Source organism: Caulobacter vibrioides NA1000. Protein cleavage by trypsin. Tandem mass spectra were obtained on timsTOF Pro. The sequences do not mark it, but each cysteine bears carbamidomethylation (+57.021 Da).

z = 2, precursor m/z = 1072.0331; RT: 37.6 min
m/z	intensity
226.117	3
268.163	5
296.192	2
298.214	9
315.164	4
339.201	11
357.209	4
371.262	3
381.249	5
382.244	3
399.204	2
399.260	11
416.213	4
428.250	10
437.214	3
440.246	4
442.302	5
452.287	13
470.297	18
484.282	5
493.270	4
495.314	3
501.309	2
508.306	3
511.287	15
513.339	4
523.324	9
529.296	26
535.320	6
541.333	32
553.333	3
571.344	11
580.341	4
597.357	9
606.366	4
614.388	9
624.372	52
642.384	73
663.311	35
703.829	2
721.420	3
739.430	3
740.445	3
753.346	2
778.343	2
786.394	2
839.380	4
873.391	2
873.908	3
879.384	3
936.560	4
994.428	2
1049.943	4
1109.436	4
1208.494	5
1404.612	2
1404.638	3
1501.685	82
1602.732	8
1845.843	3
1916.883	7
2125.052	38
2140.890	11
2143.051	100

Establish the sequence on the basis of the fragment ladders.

The uncharged mass of the precursor at m/z 1072.0331 (2+) is 2142.052 Da.

Start at 19.018 (water plus a proton) and follow the y series from the C-terminus:
y 437.214: +418.196 = a stretch that the mass alone does not identify
y 663.311: +226.097 = maybe E + P; order not shown
y 778.343: +115.032 = D
y 879.384: +101.041 = T
y 994.428: +115.044 = D
y 1109.436: +115.008 = D
y 1208.494: +99.058 = V
y 1501.685: +293.191 = a stretch that the mass alone does not identify
y 1602.732: +101.047 = T
y 1845.843: +243.111 = maybe D + K, or G + W; order not shown
y 1916.883: +71.040 = A
Subtracting the last y ion from MH+: 226.18 = a mass that would fit L/I + L/I

b series, read from the N-terminus, starting from a proton (1.007):
b 298.214: +297.207 = a stretch that the mass alone does not identify
b 399.260: +101.046 = T
b 470.297: +71.037 = A
b 541.333: +71.036 = A
b 642.384: +101.051 = T
b 739.430: +97.046 = P

Given the precursor mass, the b ion at 739.430 and the y ion at 1208.494 break bonds that are 196.14 apart: a stretch that the mass alone does not identify

Partial sequence: [226.18 Da]ATAATP[196.14 Da]VDDTD[226.097 Da][418.196 Da].

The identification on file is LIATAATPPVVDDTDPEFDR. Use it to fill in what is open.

226.18: LI, 226.168 by calculation
196.14: PV, 196.121 by calculation
226.097: PE, 226.095 by calculation
418.196: FDR, 418.196 by calculation
Its calculated mass is 2142.048 Da, and the precursor gives 2142.052.

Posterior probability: 99%
Fragment annotation:
mz,ion
2143.05,precursor
1501.69,y(13)
642.38,b(7)
624.37,b(7)-H2O
663.31,y(5)
541.33,b(6)
470.30,b(5)
452.29,b(5)-H2O
399.26,b(4)
298.21,b(3)
614.39,a(7)
523.32,b(6)-H2O
1602.73,y(14)
1916.88,y(18)
381.25,b(4)-H2O
1208.49,y(10)
442.30,a(5)
1109.44,y(9)
513.34,a(6)
315.16,int(ATAA)
1845.84,y(17)
721.42,b(8)-H2O
879.38,y(7)
437.21,y(3)
371.26,a(4)
1404.64,y(12)
739.43,b(8)
994.43,y(8)
778.34,y(6)